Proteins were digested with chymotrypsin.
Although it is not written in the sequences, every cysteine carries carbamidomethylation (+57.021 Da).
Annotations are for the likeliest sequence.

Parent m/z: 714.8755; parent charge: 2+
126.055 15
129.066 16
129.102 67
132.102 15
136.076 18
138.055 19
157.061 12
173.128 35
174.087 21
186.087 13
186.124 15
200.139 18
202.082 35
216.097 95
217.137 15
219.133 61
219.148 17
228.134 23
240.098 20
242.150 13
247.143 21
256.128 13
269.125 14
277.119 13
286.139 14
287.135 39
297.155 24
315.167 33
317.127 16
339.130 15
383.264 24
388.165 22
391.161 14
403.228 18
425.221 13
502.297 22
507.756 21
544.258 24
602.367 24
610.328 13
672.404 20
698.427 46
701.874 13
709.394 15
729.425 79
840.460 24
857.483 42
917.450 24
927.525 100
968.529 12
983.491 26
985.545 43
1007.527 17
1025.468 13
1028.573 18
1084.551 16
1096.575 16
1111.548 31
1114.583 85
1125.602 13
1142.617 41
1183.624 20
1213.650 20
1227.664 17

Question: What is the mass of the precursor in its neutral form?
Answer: 1427.736 Da, calculated as (m/z − 1.00728) × 2.

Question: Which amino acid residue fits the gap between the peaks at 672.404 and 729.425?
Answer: Gap 57.021: glycine (G), residue mass 57.021.

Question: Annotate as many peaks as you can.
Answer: 132.102 -> y1 +L, 403.228 -> y3 +RD, 502.297 -> y4 +V, 672.404 -> y6 +GI, 729.425 -> y7 +G, 857.483 -> y8 +Q, 985.545 -> y9 +Q, 1114.583 -> y10 +E, 1227.664 -> y11 +I, 202.082 -> b2 +NS, 315.167 -> b3 +I, 840.460 -> y8-NH3, 1096.575 -> y10-H2O, 297.155 -> b3-H2O, 174.087 -> a2, 228.134 -> internal-GGI

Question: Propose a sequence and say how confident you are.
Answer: NSIEQQGGIVRDL (prob. 99%)

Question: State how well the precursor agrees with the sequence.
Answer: Against the calculated m/z of 714.8757, the error is -0.3 ppm.

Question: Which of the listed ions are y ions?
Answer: y1, y3, y4, y6, y7, y8, y9, y10 and y11.

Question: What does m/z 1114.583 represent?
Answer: The peak at m/z 1114.583 comes from y10, that is, the last 10 residues (EQQGGIVRDL), charge 1+.

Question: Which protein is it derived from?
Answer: glutamate--tRNA ligase (ears-1, Q23315), residues 735 to 747.